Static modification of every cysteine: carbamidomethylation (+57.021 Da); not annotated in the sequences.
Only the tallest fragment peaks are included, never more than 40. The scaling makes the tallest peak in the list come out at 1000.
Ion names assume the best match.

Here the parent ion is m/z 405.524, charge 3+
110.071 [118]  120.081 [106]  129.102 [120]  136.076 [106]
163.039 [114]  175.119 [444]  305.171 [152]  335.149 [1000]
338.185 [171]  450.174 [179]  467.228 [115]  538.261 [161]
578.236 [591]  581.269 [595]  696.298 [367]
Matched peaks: 110.07 -> immonium H, 175.12 -> y1+, 335.15 -> y2+, 338.19 -> b3+, 450.17 -> y3+, 467.23 -> b4+, 538.26 -> b5+, 578.24 -> y5+
Top candidate: SIHEAVGADCR 0.99
Calculated mass: 1213.5510 Da | Share of listed intensity explained: 64% | Backbone bonds with an ion: 7 of 10 | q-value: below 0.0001 | Protein's organism: Solanum lycopersicum | Order not fixed by the main ion series: S1-H3, G7-A8

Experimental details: Species sampled: Solanum lycopersicum. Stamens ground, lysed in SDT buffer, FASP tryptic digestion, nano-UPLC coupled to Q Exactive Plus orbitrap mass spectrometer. Conditions of this sample: strain: Micro-Tom; material: stamens from 10 mm floral buds. Digestion: trypsin.